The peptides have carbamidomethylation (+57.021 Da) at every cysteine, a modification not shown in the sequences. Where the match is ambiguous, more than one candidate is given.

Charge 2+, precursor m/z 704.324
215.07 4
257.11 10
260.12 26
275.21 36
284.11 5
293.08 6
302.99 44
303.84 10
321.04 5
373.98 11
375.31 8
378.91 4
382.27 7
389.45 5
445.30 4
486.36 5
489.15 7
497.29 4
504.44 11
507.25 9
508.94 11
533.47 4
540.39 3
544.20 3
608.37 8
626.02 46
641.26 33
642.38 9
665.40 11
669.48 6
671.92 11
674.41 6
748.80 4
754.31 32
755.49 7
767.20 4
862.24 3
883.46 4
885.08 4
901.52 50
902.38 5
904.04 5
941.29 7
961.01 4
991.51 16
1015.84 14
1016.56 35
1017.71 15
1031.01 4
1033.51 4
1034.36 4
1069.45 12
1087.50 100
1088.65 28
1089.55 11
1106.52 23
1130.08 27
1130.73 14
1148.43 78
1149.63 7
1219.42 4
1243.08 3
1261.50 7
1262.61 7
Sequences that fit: {"[+42.0106]-DYADFLHEDLK": "toss-up"}
Precursor neutral mass: 1406.633 Da
Identified fragments:
215.07 4 = none
257.11 10 = none
260.12 26 = y2
275.21 36 = none
284.11 5 = none
293.08 6 = a2
302.99 44 = b2-H2O
303.84 10 = none
321.04 5 = b2
373.98 11 = b3-H2O
375.31 8 = y3
378.91 4 = none
382.27 7 = none
389.45 5 = none
445.30 4 = none
486.36 5 = y4-H2O
489.15 7 = b4-H2O
497.29 4 = none
504.44 11 = y4
507.25 9 = b4
508.94 11 = y8(2+)
533.47 4 = none
540.39 3 = none
544.20 3 = y9(2+)
608.37 8 = none
626.02 46 = y10(2+)
641.26 33 = y5
642.38 9 = y5 isotope
665.40 11 = none
669.48 6 = none
671.92 11 = none
674.41 6 = none
748.80 4 = none
754.31 32 = y6
755.49 7 = y6 isotope
767.20 4 = b6
862.24 3 = none
883.46 4 = y7-H2O
885.08 4 = none
901.52 50 = y7
902.38 5 = y7 isotope
904.04 5 = none
941.29 7 = none
961.01 4 = none
991.51 16 = none
1015.84 14 = none
1016.56 35 = y8
1017.71 15 = y8 isotope
1031.01 4 = none
1033.51 4 = b8
1034.36 4 = none
1069.45 12 = y9-H2O
1087.50 100 = y9
1088.65 28 = y9 isotope
1089.55 11 = none
1106.52 23 = none
1130.08 27 = none
1130.73 14 = none
1148.43 78 = b9
1149.63 7 = none
1219.42 4 = none
1243.08 3 = none
1261.50 7 = b10
1262.61 7 = none

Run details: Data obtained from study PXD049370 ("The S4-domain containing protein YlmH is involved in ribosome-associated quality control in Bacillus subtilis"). The sample analysed here came from Bacillus subtilis subsp. subtilis str. 168. Sample details: strain: 168; material: cells; medium: LB; extract: anti-FLAG affinity pull-down, in-gel tryptic digest. The proteins were cleaved with trypsin. Source instrument: Q Exactive Plus. The fragment scans are low resolution (about ±0.5 m/z).